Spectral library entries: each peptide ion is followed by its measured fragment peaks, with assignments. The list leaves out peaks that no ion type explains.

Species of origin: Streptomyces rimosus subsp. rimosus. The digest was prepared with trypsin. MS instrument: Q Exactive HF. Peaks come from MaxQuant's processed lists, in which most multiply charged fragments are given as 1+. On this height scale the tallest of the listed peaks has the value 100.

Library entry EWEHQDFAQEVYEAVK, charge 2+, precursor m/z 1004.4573
* (147.113, 59) y1
* (159.092, 10) imm W
* (246.182, 36) y2
* (288.136, 13) a2
* (298.120, 14) b2-18
* (316.129, 8) b2
* (317.220, 46) y3
* (357.178, 18) internal-QEV
* (364.152, 24) internal-YEA
* (381.152, 8) internal-HQD
* (445.175, 7) b3
* (446.262, 34) y4
* (463.220, 12) internal-VYEA
* (554.240, 11) a4
* (564.222, 23) b4-18
* (582.236, 27) b4
* (609.326, 47) y5
* (692.280, 20) b5-18
* (708.400, 21) y6
* (710.289, 30) b5
* (807.305, 19) b6-18
* (825.317, 23) b6
* (837.444, 14) y7
* (948.474, 7) y8-17
* (965.496, 14) y8
* (1036.532, 34) y9
* (1043.424, 29) b8
* (1171.478, 27) b9
* (1183.602, 28) y10
* (1282.512, 54) b10-18
* (1298.630, 69) y11
* (1300.525, 100) b10
* (1381.579, 32) b11-18
* (1399.597, 56) b11
* (1409.658, 25) y12-17
* (1426.691, 51) y12
* (1562.660, 9) b12
* (1563.751, 78) y13
* (1691.701, 7) b13
* (1692.785, 8) y14
* (1762.744, 15) b14
Certainty: confident